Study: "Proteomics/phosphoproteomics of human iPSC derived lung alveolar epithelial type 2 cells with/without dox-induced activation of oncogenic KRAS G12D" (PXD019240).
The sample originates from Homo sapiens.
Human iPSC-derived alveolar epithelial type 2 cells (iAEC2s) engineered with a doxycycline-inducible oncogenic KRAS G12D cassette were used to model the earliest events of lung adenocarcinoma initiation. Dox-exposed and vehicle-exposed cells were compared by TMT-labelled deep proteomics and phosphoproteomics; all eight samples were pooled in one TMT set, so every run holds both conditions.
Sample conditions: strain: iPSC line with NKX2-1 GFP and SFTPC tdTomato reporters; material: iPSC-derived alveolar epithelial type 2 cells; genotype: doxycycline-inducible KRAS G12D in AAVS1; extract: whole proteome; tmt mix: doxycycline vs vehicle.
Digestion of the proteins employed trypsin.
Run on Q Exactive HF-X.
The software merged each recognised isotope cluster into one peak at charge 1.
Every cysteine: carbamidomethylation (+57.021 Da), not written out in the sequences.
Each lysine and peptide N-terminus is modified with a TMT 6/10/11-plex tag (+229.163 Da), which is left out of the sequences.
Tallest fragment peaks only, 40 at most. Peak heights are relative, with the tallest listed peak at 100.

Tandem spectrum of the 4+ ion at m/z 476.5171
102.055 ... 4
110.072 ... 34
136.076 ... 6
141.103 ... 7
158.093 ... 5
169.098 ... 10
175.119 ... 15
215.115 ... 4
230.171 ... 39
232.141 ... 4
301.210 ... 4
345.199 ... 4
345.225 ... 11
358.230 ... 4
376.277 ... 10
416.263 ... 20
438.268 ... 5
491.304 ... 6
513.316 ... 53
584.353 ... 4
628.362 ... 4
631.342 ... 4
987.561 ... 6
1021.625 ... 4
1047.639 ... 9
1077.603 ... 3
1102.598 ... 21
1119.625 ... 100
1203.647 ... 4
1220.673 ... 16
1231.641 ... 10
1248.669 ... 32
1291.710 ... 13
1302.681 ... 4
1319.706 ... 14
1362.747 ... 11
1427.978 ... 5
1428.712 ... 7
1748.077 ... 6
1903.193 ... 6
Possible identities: {"RGPRPGPGDEAAPALGR": "confident"}
Modifications: only the fixed ones
Monoisotopic mass: 1902.0387 Da
Intensity explained: 73%
Bond coverage: 8 of 16
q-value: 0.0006
Organism: Homo sapiens
Observed mass: 1902.039 Da
Fragment ions: 1119.625 b(9)+, 513.316 y(5)+, 230.171 cleaved tag, 1248.669 b(10)+, 1102.598 b(9)-NH3+, 416.263 y(4)+, 1220.673 a(10)+, 175.119 y(1)+, 1319.706 b(11)+, 1291.710 a(11)+, 345.225 y(3)+, 1231.641 b(10)-NH3+, 169.098 int. AP, 141.103 int. AP-CO, 158.093 y(1)-NH3+, 102.055 immonium E, 215.115 y(2)-NH3+, 232.141 y(2)+, 584.353 y(6)+, 1302.681 b(11)-NH3+